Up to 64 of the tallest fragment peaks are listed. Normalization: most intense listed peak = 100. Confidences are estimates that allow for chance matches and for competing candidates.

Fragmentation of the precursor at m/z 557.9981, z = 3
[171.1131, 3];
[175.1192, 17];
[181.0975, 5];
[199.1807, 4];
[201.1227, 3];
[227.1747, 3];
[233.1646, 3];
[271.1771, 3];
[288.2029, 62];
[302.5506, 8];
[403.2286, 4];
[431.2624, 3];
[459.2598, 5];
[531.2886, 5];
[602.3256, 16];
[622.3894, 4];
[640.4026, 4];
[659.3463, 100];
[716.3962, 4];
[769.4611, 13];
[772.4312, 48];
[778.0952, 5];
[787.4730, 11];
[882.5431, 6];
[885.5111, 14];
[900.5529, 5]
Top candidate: VKTPTLFLLGAQDLR
Estimated probability: 0.99
Competing matches: none
Mods: none | Elemental formula: C77H130N20O21 | Precursor error: +0.3 ppm | Cleavages seen: 9 of 14 | Protein match: acylaminoacyl-peptidase (KK1_040596, A0A151R6E1) | Taxon: Cajanus cajan | Stretches of unproven order: V1-L6
Interpreted peaks:
175.1192	y_1
288.2029	y_2
403.2286	y_3
531.2886	y_4
602.3256	y_5
659.3463	y_6
772.4312	y_7
885.5111	y_8
640.4026	b_6
787.4730	b_7
900.5529	b_8
271.1771	y_2-NH3
622.3894	b_6-H2O
769.4611	b_7-H2O
882.5431	b_8-H2O
171.1131	int LG
199.1807	int LL-CO
227.1747	int LL
431.2624	int FLLG
459.2598	int PTLF

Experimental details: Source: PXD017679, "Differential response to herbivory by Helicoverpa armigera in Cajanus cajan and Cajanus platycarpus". The sample under study is from Cajanus cajan. Leaf protein extraction, FASP digestion with trypsin, C18 stage-tip cleanup, LC-MS/MS on Q Exactive HF. Experimental condition: material: leaf. The protein sample was treated with trypsin for digestion. Measurements were performed with Q Exactive HF as the instrument.